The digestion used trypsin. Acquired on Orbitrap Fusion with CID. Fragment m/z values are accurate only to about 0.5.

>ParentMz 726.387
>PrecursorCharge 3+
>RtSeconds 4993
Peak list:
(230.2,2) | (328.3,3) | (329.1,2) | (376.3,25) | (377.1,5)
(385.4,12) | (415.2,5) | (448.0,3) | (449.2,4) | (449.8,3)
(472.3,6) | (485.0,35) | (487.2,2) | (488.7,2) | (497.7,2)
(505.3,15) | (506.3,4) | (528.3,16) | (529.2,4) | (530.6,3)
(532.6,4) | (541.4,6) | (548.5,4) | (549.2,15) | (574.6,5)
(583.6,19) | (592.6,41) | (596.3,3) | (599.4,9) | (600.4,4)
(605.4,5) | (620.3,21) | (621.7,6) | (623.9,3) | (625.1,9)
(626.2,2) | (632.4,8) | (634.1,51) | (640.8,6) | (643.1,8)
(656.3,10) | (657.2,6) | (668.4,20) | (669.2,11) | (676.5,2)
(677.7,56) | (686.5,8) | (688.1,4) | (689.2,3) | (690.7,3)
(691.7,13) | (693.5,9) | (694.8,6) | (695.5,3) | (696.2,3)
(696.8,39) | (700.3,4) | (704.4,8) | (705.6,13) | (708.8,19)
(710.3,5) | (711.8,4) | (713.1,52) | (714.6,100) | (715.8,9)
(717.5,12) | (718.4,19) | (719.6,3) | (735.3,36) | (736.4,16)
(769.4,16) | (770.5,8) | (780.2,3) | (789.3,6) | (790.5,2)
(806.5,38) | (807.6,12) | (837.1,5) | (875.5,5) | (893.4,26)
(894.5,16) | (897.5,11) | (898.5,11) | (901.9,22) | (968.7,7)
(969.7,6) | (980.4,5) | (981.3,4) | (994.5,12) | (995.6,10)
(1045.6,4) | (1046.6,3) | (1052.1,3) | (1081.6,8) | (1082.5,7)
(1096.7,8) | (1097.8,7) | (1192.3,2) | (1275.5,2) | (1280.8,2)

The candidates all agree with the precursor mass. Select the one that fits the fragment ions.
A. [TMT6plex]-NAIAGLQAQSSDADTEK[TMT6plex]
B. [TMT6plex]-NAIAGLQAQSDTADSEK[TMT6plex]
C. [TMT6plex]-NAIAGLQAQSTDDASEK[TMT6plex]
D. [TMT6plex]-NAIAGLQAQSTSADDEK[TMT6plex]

[TMT6plex]-NAIAGLQAQSTSADDEK[TMT6plex] (D).

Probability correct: 99%
Assignments: 376.3 (y1) | 377.1 (y1 isotope) | 385.4 (b6++) | 415.2 (b2) | 485.0 (b8++) | 497.7 (y7++) | 505.3 (y2) | 506.3 (y2 isotope) | 528.3 (b3) | 529.2 (b3 isotope) | 541.4 (y8++) | 549.2 (b9++) | 592.6 (b10++) | 599.4 (b4) | 600.4 (b4 isotope) | 605.4 (y9++) | 620.3 (y3) | 634.1 (b11-H2O++) | 640.8 (y10++) | 643.1 (b11++) | 656.3 (b5) | 677.7 (b12-H2O++) | 686.5 (b12++) | 713.1 (b13-H2O++) | 718.4 (y4-NH3) | 735.3 (y4) | 736.4 (y4 isotope) | 769.4 (b6) | 770.5 (b6 isotope) | 806.5 (y5) | 807.6 (y5 isotope) | 893.4 (y6) | 894.5 (y6 isotope) | 897.5 (b7) | 901.9 (b16++) | 968.7 (b8) | 969.7 (b8 isotope) | 994.5 (y7) | 995.6 (y7 isotope) | 1081.6 (y8) | 1096.7 (b9)